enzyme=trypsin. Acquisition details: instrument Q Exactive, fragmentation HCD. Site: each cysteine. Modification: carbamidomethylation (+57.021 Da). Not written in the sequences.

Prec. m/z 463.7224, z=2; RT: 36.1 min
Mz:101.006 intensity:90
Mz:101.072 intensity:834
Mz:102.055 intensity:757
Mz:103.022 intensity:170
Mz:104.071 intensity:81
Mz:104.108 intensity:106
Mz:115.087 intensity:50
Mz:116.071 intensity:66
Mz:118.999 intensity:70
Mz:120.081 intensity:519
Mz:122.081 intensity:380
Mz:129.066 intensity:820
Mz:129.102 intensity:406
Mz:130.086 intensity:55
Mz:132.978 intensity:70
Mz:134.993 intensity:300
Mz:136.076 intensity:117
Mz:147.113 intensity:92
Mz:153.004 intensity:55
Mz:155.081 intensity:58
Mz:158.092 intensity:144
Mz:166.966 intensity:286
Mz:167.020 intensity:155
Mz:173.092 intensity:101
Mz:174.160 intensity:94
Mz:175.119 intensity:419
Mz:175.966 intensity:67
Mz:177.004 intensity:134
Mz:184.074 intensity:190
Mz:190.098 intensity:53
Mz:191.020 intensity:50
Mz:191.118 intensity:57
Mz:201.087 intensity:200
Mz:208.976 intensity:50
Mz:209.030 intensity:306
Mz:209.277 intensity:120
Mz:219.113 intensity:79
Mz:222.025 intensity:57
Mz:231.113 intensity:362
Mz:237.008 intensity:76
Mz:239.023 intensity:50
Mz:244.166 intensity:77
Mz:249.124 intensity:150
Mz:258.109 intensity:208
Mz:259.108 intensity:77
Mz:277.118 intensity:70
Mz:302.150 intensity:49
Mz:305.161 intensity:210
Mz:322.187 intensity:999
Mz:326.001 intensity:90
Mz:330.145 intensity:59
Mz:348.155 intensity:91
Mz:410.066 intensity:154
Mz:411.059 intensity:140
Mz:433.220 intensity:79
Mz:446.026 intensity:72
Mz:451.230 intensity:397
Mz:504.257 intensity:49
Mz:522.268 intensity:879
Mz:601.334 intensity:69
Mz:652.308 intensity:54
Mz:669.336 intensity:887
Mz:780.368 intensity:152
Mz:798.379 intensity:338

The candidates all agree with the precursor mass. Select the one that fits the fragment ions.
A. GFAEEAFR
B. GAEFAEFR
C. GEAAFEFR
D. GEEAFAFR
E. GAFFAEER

Option B. b and y ions matched to peaks: 3 for A, 8 for B, 5 for C, 2 for D and 3 for E.

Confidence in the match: near certain, 99%
Annotation: a(2) (101.072), E immonium (102.055), F immonium (120.081), b(2) (129.066), y(1)-NH3 (158.092), AE-CO internal (173.092), y(1) (175.119), FA-CO internal (191.118), AE internal (201.087), FA internal (219.113), EF-CO internal (249.124), b(3) (258.109), EF-H2O internal (259.108), EF internal (277.118), y(2)-NH3 (305.161), y(2) (322.187), AEF-H2O internal (330.145), AEF internal (348.155), y(3)-H2O (433.220), y(3) (451.230), y(4)-H2O (504.257), y(4) (522.268), y(5)-NH3 (652.308), y(5) (669.336), y(6)-H2O (780.368), y(6) (798.379)